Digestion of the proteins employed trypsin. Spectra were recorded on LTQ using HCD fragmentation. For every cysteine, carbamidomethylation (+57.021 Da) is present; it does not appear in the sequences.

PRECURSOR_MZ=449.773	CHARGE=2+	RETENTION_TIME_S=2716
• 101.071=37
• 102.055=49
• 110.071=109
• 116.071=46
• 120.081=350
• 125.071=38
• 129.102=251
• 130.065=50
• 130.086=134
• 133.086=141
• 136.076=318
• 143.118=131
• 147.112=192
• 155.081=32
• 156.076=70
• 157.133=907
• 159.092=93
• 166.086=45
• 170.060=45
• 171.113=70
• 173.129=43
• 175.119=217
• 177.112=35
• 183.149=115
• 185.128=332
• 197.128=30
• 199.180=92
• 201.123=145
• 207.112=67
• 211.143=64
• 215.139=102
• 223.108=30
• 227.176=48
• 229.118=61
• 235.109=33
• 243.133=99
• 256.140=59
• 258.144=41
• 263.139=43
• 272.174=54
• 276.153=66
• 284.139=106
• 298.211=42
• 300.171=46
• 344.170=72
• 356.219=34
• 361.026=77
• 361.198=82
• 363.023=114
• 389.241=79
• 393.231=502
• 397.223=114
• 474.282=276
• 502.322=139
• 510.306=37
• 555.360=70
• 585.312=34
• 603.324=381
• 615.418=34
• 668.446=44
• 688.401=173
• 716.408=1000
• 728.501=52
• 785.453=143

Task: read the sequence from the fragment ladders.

Neutral mass 897.531 Da (precursor m/z 449.773, 2+).

y ladder from the C-terminus, baseline water + proton = 19.018:
y1 147.112: +128.094 = K
y2 276.153: +129.041 = E
y3 389.241: +113.088 = L/I
y4 502.322: +113.081 = L/I
y5 688.401: +186.079 = W
y6 785.453: +97.052 = P
From the last y ion to the whole peptide (MH+): 113.09 = L/I

b series, read from the N-terminus, starting from a proton (1.007):
b2 211.143: +210.136 = a gap that may be L/I + P (this step gives no order)
b3 397.223: +186.080 = W
b4 510.306: +113.083 = L/I
The gap from the last b ion to the whole peptide (MH+, less water) is 370.22, which corresponds to a gap of unknown composition

The peptide LPWLLEK is the match, with a theoretical mass of 897.532 Da. These steps cannot tell L from I.

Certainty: almost certain
Explained peaks: 147.112 (y1), 276.153 (y2), 389.241 (y3), 502.322 (y4), 688.401 (y5), 785.453 (y6), 393.231 (y6^2), 211.143 (b2), 397.223 (b3), 510.306 (b4), 129.102 (y1-18), 130.086 (y1-17), 258.144 (y2-18), 183.149 (a2), 356.219 (LLE internal), 102.055 (imm(E)), 159.092 (imm(W))